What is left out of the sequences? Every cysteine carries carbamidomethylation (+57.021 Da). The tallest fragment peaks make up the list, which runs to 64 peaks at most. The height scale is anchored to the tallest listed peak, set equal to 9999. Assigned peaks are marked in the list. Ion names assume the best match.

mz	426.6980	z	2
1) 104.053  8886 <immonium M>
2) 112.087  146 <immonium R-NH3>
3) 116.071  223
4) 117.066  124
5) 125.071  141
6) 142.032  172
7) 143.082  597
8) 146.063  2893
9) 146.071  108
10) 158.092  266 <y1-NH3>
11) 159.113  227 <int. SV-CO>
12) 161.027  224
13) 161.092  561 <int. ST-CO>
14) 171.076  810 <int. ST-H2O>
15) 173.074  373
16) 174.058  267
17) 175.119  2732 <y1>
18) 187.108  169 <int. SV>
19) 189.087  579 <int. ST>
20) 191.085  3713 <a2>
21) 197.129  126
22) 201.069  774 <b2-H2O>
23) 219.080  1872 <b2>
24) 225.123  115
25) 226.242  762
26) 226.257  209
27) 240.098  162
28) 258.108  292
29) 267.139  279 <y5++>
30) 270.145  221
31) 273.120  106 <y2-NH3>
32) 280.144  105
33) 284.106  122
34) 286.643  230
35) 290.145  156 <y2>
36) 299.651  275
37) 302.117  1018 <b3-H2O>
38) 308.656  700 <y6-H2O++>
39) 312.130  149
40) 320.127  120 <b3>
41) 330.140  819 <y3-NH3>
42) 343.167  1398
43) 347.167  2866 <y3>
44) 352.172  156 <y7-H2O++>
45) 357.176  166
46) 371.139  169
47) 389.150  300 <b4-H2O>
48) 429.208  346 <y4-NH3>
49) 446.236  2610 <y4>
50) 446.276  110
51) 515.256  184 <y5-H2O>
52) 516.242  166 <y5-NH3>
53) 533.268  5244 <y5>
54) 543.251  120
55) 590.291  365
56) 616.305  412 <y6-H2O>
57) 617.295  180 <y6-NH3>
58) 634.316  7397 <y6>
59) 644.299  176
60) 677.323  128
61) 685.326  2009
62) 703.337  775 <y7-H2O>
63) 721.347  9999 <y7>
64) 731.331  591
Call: MSTSVGDR
Probability correct: 99%
Other contenders: n/a
Modified residues: none | Mass error: +0.9 ppm | Intensity explained: 81% | Backbone bonds with an ion: 7 of 7 | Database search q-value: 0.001 | Precursor neutral mass: 851.381 Da | Residues the ladder does not order: none

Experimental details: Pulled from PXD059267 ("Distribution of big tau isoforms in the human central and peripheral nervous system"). Sample organism: Homo sapiens. The sample: material: spinal cord. Proteolysis: trypsin. Fragmentation was carried out by HCD, with Orbitrap Exploris 480 as the instrument.